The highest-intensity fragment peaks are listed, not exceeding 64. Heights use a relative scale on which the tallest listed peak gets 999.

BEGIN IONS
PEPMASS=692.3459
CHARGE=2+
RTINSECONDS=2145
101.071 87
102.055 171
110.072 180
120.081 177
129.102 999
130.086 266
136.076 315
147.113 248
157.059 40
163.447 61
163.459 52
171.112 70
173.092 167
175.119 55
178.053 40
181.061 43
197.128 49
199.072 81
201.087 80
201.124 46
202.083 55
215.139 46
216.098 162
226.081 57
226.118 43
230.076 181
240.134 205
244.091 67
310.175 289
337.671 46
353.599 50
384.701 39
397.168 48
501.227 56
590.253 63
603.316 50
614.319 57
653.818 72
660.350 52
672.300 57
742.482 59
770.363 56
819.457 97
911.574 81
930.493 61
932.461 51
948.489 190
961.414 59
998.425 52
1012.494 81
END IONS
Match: NEKEIM[+15.9949]AEIYK [0.99]
Formula: C60H98N14O21S
Mass error: +1.5 ppm
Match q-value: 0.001
Protein match: Cathepsin B (CTSB, A1E295)
Residues whose order the peaks leave open: N1-E2, M6-E8
Explained peaks:
imm E	102.06
y1-H2O	129.10
y1-NH3	130.09
imm Y	136.08
y1	147.11
a2	216.10
b2-H2O	226.08
b2	244.09
y2	310.18
b4	501.23
b5	614.32
y6	770.36
y7-CH4SO	819.46
b8	961.41
y8	1012.49

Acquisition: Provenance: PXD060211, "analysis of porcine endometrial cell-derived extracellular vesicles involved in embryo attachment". Sample from Sus scrofa domesticus. Experimental condition: strain: primary endometrial cells; material: extracellular vesicles from cell culture medium; medium: DMEM without fetal bovine serum. The protein sample was treated with trypsin for digestion. Recorded on Q Exactive.